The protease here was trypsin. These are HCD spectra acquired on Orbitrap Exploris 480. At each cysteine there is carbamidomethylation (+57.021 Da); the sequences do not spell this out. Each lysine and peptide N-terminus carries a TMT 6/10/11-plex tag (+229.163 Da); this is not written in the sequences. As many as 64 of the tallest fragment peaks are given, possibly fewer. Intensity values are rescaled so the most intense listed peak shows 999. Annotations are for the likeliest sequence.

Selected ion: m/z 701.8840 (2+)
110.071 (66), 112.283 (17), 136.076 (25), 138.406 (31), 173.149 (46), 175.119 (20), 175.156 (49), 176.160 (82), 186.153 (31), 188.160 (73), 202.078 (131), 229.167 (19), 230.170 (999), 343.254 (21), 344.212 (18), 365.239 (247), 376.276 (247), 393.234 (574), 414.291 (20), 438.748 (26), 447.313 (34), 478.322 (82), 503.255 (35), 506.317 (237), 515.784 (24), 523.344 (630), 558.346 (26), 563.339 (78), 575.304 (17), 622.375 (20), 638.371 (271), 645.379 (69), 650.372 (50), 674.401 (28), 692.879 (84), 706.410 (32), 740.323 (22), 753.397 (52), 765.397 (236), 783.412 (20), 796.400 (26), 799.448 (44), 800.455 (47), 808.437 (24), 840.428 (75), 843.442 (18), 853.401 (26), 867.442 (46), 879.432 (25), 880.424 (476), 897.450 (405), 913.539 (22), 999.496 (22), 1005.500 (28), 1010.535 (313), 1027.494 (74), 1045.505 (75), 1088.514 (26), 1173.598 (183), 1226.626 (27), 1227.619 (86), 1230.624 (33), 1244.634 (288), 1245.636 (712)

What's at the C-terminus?
K, lysine.

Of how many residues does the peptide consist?
Number of residues: 8.

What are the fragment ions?
376.276  y1
523.344  y2
638.371  y3
753.397  y4
840.428  y5
897.450  y6
1010.535  y7
393.234  b1
506.317  b2
563.339  b3
650.372  b4
765.397  b5
880.424  b6
1027.494  b7
879.432  y6-H2O
365.239  a1
478.322  a2
622.375  a4
999.496  a7
692.879  parent-H2O++
136.076  Y immonium
230.170  cleaved tag

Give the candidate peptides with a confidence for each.
YIGSDDFK - firm, 99%

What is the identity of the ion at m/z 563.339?
m/z 563.339 is assigned as b3, that is, the first 3 residues (YIG), charge 1+.